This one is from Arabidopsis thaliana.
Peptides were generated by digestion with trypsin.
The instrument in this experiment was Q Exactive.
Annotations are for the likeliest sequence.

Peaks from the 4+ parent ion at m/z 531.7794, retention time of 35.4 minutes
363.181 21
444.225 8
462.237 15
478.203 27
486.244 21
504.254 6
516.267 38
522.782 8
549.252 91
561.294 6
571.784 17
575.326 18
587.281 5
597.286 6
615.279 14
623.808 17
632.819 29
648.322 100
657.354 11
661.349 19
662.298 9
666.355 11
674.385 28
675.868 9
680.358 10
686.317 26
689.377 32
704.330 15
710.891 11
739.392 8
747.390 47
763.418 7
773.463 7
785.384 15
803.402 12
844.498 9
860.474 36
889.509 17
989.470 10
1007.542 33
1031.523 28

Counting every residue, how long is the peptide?
A total of 19 residues.

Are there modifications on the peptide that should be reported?
Yes, modified as follows: oxidation on M3.

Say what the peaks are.
549.252 → y5
648.322 → y6
747.390 → y7
860.474 → y8
1007.542 → y9
661.349 → y12++
710.891 → y13++
504.254 → b4
704.330 → b6
803.402 → b7
989.470 → b9
632.819 → b11++
486.244 → b4-H2O
615.279 → b5-H2O
686.317 → b6-H2O
785.384 → b7-H2O
623.808 → b11-H2O++
680.358 → b12-H2O++
462.237 → ADKF internal

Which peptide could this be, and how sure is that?
EKM[Oxidation]VEAVADKFIVVADDTK (99%)

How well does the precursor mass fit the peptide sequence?
Calculation gives m/z 531.7778, hence an error of +3.0 ppm.

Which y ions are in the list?
y5, y6, y7, y8, y9, y12 and y13.

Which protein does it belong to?
Probable ribose-5-phosphate isomerase 3, chloroplastic (RPI3, Q9S726), residues 149 to 167; it is shared, with other genes numbering 1.

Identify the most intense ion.
Assignment for m/z 648.322: y6, i.e. the last 6 residues (VADDTK), charge 1+.